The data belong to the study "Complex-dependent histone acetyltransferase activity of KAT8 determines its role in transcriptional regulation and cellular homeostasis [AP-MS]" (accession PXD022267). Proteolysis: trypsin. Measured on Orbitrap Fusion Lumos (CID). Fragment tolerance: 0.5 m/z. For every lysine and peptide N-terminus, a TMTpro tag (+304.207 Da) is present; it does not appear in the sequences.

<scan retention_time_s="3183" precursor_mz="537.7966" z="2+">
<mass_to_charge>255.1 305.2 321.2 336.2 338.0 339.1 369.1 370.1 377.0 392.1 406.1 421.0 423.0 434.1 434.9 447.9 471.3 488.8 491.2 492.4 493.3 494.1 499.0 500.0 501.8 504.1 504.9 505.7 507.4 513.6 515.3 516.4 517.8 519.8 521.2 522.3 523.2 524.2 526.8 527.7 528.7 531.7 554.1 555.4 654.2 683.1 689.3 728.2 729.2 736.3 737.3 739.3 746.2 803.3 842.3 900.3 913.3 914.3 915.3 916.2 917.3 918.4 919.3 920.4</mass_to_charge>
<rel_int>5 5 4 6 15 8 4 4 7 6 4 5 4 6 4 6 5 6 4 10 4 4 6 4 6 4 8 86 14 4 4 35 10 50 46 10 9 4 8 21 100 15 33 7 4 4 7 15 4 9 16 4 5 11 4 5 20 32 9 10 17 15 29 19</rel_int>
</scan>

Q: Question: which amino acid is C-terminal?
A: Arginine (R)

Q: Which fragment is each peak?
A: 369.1 [y(3)-NH3] | 392.1 [b(1)] | 521.2 [b(2)] | 522.3 [b(2) iso1] | 528.7 [precursor-H2O 2+] | 554.1 [y(5)] | 683.1 [y(6)] | 689.3 [b(4)] | 803.3 [b(5)] | 900.3 [b(6)]

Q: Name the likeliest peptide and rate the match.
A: SEPANPR 95%

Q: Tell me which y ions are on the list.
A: y5 and y6.

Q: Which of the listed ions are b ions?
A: b1, b2, b4, b5 and b6.